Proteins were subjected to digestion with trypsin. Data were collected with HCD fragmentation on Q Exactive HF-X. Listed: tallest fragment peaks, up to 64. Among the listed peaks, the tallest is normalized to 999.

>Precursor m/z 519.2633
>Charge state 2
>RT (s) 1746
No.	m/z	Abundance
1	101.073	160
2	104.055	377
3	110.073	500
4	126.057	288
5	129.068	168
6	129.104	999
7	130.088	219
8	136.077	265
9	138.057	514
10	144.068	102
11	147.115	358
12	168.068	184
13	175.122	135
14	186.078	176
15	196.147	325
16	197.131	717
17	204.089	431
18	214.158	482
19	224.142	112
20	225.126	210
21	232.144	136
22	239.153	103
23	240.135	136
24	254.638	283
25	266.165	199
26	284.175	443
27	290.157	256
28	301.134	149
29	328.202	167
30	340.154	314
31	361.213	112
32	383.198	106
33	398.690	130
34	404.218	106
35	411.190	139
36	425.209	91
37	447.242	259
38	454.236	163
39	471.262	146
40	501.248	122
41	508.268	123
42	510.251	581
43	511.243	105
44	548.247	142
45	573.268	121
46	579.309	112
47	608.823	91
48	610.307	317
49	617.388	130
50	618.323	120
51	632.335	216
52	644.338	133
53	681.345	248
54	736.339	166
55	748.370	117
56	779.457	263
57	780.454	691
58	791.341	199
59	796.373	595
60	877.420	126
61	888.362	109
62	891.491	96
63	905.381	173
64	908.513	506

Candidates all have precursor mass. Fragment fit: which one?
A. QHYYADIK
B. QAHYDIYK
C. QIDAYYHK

Final answer: C, QIDAYYHK. In terms of matched b and y ions, the counts are 1 for A, 1 for B and 7 for C.

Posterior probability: 99%
Fragment ions:
a1: 101.07
imm(H): 110.07
y1-18: 129.10
y1-17: 130.09
imm(Y): 136.08
y1: 147.12
a2: 214.16
b2-18: 224.14
b2-17: 225.13
y2-18: 266.17
y2: 284.18
b3-17: 340.15
y6^2: 398.69
b4-17: 411.19
y3: 447.24
y4: 610.31
y5: 681.35
b6-18: 736.34
y6: 796.37